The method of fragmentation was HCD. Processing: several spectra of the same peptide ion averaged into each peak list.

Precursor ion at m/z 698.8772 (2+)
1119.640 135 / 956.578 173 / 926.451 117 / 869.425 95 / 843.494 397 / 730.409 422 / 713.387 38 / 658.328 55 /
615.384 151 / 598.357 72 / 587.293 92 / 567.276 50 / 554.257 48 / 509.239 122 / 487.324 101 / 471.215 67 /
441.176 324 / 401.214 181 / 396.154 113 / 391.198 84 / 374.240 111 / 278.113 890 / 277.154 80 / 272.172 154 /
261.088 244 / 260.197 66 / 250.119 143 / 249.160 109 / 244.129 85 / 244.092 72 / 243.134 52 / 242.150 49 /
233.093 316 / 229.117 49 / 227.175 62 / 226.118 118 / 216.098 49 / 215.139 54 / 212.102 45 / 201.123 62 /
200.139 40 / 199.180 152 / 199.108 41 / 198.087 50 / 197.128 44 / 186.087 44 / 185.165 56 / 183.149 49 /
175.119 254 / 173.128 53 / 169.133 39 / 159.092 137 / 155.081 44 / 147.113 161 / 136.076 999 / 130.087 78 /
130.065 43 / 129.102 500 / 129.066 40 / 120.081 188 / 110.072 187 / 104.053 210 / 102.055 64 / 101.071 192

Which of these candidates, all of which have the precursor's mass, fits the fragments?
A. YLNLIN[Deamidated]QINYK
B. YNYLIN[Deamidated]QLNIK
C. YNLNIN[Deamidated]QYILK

B fits best.

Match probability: 0.99
Fragment ions:
101.071: Imm-Q
129.102: y1-H2O+
130.087: y1-NH3+
136.076: Imm-Y
147.113: y1+
199.180: int(LI-CO)
201.123: int(IN[Deamidated]-CO)
216.098: int(N[Deamidated]Q-CO)
227.175: int(LI)
229.117: int(IN[Deamidated])
242.150: int(QL)
244.092: int(N[Deamidated]Q)
249.160: int(YL-CO)
250.119: a2+
260.197: y2+
261.088: b2-NH3+
277.154: int(YL)
278.113: b2+
374.240: y3+
391.198: int(NYL)
441.176: b3+
471.215: int(N[Deamidated]QLN)
487.324: y4+
554.257: b4+
598.357: y5-NH3+
615.384: y5+
713.387: y6-NH3+
730.409: y6+
843.494: y7+
956.578: y8+
1119.640: y9+